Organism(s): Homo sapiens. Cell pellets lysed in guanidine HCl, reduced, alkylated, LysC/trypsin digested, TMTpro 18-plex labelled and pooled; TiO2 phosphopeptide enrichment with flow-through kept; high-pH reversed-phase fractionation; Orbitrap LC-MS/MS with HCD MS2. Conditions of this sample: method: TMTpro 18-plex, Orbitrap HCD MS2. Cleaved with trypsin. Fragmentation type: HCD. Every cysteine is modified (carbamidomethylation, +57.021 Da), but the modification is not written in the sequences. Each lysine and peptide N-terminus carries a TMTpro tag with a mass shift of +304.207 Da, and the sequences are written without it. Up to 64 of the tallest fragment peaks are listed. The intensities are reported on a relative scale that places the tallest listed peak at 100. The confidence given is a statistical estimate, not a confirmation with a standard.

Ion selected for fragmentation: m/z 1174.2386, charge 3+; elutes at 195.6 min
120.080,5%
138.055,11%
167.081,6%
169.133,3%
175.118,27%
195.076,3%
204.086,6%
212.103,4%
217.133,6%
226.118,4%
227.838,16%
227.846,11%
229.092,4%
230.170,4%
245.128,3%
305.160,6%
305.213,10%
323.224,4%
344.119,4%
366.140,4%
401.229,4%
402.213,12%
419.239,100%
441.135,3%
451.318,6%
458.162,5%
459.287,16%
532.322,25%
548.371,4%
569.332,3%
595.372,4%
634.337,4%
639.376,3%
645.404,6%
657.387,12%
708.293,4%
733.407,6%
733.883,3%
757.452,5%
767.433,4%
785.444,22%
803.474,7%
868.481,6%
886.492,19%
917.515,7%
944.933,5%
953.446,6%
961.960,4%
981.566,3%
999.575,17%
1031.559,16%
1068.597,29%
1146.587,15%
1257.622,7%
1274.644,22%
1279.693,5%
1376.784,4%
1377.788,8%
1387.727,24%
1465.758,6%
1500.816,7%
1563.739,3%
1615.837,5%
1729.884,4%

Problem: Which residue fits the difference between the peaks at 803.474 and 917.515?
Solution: Subtraction gives 114.041, which matches the residue mass of asparagine (N) (114.043).

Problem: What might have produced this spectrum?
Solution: PGPTQTLS[Phospho]PNGENNNDIIQDNNGTIIPFR
Estimated probability: 98%

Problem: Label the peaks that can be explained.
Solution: 120.080 = imm. F; 175.118 = y1; 212.103 = internal PN; 217.133 = internal PF-CO; 229.092 = internal NN; 245.128 = internal PF; 305.160 = y2-NH3; 305.213 = whole tag; 344.119 = internal NND; 401.229 = y3-H2O; 402.213 = y3-NH3; 419.239 = y3; 458.162 = internal NNND; 459.287 = b2; 532.322 = y4; 639.376 = b4-H2O; 645.404 = y5; 657.387 = b4; 708.293 = internal PTQTLS[Phospho]; 757.452 = a5; 767.433 = b5-H2O; 785.444 = b5; 803.474 = y7; 868.481 = b6-H2O; 886.492 = b6; 917.515 = y8; 981.566 = b7-H2O; 999.575 = b7; 1031.559 = y9; 1068.597 = b8-H3PO4; 1146.587 = y10; 1257.622 = y11-NH3; 1274.644 = y11; 1279.693 = b10-H3PO4; 1387.727 = y12; 1465.758 = b12-H3PO4; 1500.816 = y13; 1563.739 = b12; 1615.837 = y14; 1729.884 = y15

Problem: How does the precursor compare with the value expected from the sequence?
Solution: A theoretical m/z of 1174.2391 puts the error at -0.5 ppm.